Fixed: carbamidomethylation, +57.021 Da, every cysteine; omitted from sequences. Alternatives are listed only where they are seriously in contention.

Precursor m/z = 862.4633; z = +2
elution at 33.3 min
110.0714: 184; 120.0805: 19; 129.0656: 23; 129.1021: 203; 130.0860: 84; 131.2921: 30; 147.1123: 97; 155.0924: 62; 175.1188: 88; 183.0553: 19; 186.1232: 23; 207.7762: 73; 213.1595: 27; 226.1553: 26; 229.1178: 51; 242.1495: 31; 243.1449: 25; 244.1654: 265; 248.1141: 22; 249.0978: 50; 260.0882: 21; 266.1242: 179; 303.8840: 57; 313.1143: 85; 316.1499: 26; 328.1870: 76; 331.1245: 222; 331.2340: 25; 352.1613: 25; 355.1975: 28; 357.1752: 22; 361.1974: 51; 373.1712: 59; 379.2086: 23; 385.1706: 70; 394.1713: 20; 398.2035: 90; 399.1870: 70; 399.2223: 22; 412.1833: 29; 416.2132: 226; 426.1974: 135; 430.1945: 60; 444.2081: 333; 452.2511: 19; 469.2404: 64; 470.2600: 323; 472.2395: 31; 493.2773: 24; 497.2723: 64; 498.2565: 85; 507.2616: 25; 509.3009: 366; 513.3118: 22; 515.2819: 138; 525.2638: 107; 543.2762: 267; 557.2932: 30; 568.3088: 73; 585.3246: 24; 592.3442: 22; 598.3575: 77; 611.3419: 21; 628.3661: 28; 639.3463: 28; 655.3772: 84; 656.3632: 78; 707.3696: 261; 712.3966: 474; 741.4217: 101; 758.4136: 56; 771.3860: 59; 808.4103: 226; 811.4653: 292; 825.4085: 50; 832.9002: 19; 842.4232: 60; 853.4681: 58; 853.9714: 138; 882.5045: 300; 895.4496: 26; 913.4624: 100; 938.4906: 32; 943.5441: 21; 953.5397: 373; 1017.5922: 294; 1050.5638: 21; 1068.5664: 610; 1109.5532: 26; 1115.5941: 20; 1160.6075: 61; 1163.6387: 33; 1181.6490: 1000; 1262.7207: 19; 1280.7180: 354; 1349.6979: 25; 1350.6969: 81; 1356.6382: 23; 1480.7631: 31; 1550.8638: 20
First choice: AGSDLVLDAAVGGKPEPK (0.99)
PTMs: none; Chemical formula: C75H126N20O26; Intensity explained: 66%; Backbone bonds with an ion: 14 of 17; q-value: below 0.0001; Protein match: Titin (TTN, Q8WZ42); Protein positions: 29988-30005; Taxon: Homo sapiens; Neutral mass: 1722.912 Da
Explained peaks: 129.0656 -> b2, 129.1021 -> y1-H2O, 130.0860 -> y1-NH3, 147.1123 -> y1, 186.1232 -> GK internal, 213.1595 -> LV internal, 226.1553 -> y2-H2O, 229.1178 -> DL internal, 242.1495 -> AAV internal, 243.1449 -> GGK internal, 244.1654 -> y2, 260.0882 -> GSD internal, 313.1143 -> b4-H2O, 316.1499 -> SDL internal, 328.1870 -> DLV internal, 331.1245 -> b4, 355.1975 -> y3-H2O, 357.1752 -> DAAV internal, 373.1712 -> GSDL internal, 399.2223 -> VLDA internal, 416.2132 -> a5, 426.1974 -> b5-H2O, 444.2081 -> b5, 452.2511 -> y4-H2O, 470.2600 -> y4, 515.2819 -> a6, 525.2638 -> b6-H2O, 543.2762 -> b6, 598.3575 -> y5, 628.3661 -> a7, 655.3772 -> y6, 656.3632 -> b7, 712.3966 -> y7, 771.3860 -> b8, 811.4653 -> y8, 842.4232 -> b9, 882.5045 -> y9, 895.4496 -> b10-H2O, 913.4624 -> b10, 953.5397 -> y10, 1050.5638 -> y11-H2O, 1068.5664 -> y11, 1163.6387 -> y12-H2O, 1181.6490 -> y12, 1280.7180 -> y13, 1480.7631 -> b16

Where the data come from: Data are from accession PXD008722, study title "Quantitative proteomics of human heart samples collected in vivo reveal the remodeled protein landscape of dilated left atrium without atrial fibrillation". The sample material stems from Homo sapiens. Sample conditions: material: right atrium biopsy; clinical group: mitral valve regurgitation; fraction: 6. Protease: trypsin. How were the spectra acquired? On Q Exactive, using HCD.